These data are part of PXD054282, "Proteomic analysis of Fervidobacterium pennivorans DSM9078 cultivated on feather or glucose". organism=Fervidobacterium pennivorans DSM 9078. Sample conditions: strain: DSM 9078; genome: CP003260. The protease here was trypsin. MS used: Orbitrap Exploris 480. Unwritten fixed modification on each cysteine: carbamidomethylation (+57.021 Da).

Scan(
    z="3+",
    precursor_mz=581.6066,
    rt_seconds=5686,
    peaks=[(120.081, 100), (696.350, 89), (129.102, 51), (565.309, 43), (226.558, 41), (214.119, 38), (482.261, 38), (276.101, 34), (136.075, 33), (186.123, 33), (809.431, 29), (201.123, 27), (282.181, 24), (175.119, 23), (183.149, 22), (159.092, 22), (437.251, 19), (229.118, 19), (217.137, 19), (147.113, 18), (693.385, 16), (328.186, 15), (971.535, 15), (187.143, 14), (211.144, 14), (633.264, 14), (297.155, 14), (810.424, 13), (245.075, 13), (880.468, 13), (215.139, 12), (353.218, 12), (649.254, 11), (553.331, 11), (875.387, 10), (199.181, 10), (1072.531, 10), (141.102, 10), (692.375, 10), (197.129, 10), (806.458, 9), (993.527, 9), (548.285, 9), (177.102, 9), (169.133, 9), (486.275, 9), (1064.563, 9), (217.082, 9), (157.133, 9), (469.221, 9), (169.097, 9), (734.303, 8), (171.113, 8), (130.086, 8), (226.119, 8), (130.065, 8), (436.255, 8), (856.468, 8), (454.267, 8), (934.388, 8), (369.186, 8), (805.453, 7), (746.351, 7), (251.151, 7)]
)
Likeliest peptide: IGGDEFDEAIMQYVR
Probability: 99%
Modified residues: none; Elemental formula: C76H115N19O26S; Error: -0.1 ppm; Matched intensity: 32%; Protein match: Cell shape-determining protein MreB (mreB, H9U9P1); Neutral mass: 1741.798 Da; Residues the ladder does not order: I1-G2, G3-D7, Y13-V14
Annotation:
120.08 → Imm-F
136.08 → Imm-Y
171.11 → b2
175.12 → y1
437.25 → y3
548.29 → y4-NH3
565.31 → y4
696.35 → y5
734.30 → b7
809.43 → y6
880.47 → y7